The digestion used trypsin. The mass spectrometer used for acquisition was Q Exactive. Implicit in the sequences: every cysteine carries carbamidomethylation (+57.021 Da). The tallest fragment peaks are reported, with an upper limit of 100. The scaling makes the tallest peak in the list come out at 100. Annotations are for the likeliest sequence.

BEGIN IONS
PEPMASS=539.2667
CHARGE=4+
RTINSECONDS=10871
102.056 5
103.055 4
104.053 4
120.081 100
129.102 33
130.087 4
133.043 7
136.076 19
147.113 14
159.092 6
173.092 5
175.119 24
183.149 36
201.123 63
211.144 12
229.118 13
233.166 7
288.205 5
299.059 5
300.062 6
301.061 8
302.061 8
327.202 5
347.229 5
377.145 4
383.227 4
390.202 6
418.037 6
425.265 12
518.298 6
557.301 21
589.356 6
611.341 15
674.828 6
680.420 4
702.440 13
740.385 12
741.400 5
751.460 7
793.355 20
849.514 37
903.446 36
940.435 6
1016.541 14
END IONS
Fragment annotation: 175.119 (y1 +R); 288.205 (y2 +L); 425.265 (y3 +H); 611.341 (y4 +W); 740.385 (y5 +E); 903.446 (y6 +Y); 1016.541 (y7 +I); 557.301 (y8²⁺ +P); 518.298 (b4); 793.355 (b6 +CD); 940.435 (b7 +F); 183.149 (internal PI-CO); 211.144 (internal PI); 390.202 (internal FEL); 102.056 (immonium E); 120.081 (immonium F); 133.043 (immonium C(cam)); 136.076 (immonium Y); 159.092 (immonium W)
Hits:
- KFELCDFTPIYEWHLR | 99%
Chemical formula: C102H144N24O26S | Mass error: -1.3 ppm | Cleavages seen: 11 of 15 | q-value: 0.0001 | Observed mass: 2153.038 Da